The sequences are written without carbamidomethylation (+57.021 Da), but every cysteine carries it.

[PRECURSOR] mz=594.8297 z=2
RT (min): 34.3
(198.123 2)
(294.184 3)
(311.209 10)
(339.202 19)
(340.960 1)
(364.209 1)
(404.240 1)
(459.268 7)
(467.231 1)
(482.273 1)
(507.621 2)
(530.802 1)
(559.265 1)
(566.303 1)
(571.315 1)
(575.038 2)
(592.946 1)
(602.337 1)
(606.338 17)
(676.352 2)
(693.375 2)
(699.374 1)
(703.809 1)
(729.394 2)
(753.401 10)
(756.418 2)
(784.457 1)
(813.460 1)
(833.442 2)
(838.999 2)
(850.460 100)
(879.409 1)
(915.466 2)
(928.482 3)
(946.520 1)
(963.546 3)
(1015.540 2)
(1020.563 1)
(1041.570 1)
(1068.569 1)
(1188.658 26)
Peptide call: no peptide assigned
Precursor neutral mass: 1187.645 Da

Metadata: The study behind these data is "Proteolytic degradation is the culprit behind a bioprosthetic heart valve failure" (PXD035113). The analysed material came from Homo sapiens. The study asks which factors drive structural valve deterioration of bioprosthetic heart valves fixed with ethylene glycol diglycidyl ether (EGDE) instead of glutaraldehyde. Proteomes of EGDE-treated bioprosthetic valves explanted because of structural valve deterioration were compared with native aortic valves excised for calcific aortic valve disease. Digestion enzyme: trypsin. Spectrometer: maXis.